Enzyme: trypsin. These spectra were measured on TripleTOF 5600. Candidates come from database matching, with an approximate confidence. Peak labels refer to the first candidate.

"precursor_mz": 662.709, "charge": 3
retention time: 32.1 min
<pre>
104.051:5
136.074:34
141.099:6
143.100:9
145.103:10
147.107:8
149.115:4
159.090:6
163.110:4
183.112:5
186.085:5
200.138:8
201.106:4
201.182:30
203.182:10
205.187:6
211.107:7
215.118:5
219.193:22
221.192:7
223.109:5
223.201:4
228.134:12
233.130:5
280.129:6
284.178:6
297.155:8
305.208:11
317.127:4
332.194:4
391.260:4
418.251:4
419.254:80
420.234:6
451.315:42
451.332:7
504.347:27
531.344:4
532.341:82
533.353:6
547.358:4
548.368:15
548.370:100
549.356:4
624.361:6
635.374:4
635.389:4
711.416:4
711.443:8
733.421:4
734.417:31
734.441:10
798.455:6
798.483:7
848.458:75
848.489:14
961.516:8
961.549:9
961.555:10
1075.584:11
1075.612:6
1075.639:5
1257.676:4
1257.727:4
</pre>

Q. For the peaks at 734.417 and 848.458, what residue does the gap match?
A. The residue matching the gap of 114.041 is asparagine (N), residue mass 114.043.

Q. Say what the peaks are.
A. [(451.315, "y1 +K[+304.2054]"), (548.370, "y2 +P"), (711.443, "y3 +Y"), (798.455, "y4 +S"), (419.254, "b1 +[+304.2054]-N"), (532.341, "b2 +I"), (734.417, "b4 +MA"), (848.458, "b5 +N"), (961.549, "b6 +L"), (1075.584, "b7 +N"), (531.344, "y2-NH3"), (1257.676, "b9-H2O"), (391.260, "a1"), (504.347, "a2"), (635.389, "a3"), (186.085, "internal AN"), (200.138, "internal NL-CO"), (228.134, "internal NL"), (317.127, "internal MAN"), (104.051, "imm. M"), (136.074, "imm. Y")]

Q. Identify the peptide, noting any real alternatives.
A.
* [+304.2054]-NIMANLNLSYPK[+304.2054] (confident, 99%)

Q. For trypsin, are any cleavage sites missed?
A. No.